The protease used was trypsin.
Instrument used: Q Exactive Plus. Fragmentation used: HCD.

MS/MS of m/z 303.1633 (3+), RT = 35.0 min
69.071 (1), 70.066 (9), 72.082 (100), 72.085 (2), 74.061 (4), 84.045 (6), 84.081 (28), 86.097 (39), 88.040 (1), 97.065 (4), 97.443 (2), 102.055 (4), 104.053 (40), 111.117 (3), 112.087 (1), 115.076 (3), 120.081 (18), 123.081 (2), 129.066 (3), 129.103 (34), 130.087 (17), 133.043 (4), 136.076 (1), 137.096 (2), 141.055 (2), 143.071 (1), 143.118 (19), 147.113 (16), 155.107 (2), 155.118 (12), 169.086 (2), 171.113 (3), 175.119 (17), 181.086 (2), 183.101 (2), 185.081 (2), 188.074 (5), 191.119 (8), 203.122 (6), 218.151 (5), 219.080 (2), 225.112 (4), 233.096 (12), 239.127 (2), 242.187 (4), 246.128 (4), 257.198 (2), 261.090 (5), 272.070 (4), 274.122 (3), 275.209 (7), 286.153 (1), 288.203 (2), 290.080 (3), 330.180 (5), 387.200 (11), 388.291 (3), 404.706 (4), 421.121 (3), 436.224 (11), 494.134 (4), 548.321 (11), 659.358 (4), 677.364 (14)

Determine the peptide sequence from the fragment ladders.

The precursor sits at m/z 303.1633 with charge 3+, so the neutral mass is 906.468 Da.

Reading the y ions from the C-terminus, with water plus a proton (19.018) as the start:
y1 147.113: +128.095 = K
y2 275.209: +128.096 = K
y3 388.291: +113.082 = L/I
y4 548.321: +160.030 = C(+57.02)
y5 677.364: +129.043 = E
What remains between the final y ion and the whole peptide (MH+)? 230.11 = a gap, perhaps M + V

Reading, N- to C-terminus: [230.11]EC[Carbamidomethyl]LKK (unresolved stretches are given as masses). I and L are not distinguished.

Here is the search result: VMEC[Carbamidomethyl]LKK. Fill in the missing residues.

Gap 230.11 -> VM (230.109)
Calculated mass 906.467 Da; observed 906.468 Da.

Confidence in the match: almost certain, 99%
Peak assignments: 72.08 -> Imm-V; 74.06 -> y1^2; 84.05 -> Imm-E-18; 84.08 -> Imm-K-17; 86.10 -> Imm-L/I; 102.06 -> Imm-E; 104.05 -> Imm-M; 129.10 -> y1-18; 130.09 -> y1-17; 133.04 -> Imm-C(cam); 147.11 -> y1; 203.12 -> a2; 233.10 -> ME-28 internal; 242.19 -> LK internal; 246.13 -> C[Carbamidomethyl]L-28 internal; 257.20 -> y2-18; 261.09 -> ME internal; 272.07 -> EC[Carbamidomethyl]-18 internal; 274.12 -> C[Carbamidomethyl]L internal; 275.21 -> y2; 290.08 -> EC[Carbamidomethyl] internal; 330.18 -> y5-18^2; 388.29 -> y3; 404.71 -> y6^2; 421.12 -> MEC[Carbamidomethyl] internal; 548.32 -> y4; 659.36 -> y5-18; 677.36 -> y5